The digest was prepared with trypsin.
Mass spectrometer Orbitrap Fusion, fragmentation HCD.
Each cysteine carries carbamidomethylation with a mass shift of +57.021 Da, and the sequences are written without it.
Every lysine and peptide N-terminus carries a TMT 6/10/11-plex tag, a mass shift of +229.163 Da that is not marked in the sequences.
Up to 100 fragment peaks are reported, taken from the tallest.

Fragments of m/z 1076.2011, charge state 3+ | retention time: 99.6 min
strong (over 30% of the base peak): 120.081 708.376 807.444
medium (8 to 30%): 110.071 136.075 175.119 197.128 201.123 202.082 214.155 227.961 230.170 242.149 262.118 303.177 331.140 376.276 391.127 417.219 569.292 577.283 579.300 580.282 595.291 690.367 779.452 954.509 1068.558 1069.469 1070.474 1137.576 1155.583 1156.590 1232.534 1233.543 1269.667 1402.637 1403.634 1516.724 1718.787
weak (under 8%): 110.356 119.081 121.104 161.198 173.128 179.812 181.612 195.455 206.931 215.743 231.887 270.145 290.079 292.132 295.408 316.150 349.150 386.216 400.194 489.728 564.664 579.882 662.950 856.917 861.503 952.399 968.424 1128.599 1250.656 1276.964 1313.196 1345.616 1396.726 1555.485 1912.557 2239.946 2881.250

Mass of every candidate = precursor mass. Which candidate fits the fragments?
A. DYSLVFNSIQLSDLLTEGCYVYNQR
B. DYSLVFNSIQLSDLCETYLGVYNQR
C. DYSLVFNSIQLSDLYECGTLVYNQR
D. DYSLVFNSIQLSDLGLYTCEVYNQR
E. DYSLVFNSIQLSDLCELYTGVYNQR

It is D, DYSLVFNSIQLSDLGLYTCEVYNQR.

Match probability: 0.99
Annotated peaks:
- F immonium, 120.081
- Y immonium, 136.075
- int. SL-28, 173.128
- y1, 175.119
- int. SL, 201.123
- int. NS, 202.082
- int. IQ-28, 214.155
- intact tag, 230.170
- int. IQ, 242.149
- int. FN, 262.118
- int. CE, 290.079
- y2, 303.177
- int. LSD, 316.150
- int. FNS-18, 331.140
- int. FNS, 349.150
- int. TCE, 391.127
- y3-17, 400.194
- y3, 417.219
- b3-18, 577.283
- y4, 580.282
- b3, 595.291
- b4-18, 690.367
- b4, 708.376
- a5, 779.452
- b5, 807.444
- b6, 954.509
- y7, 968.424
- b7, 1068.558
- y8, 1069.469
- y8 M+1, 1070.474
- b8-18, 1137.576
- b8, 1155.583
- b8 M+1, 1156.590
- y9, 1232.534
- y9 M+1, 1233.543
- b9-18, 1250.656
- y10, 1345.616
- b10, 1396.726
- y11, 1402.637
- y11 M+1, 1403.634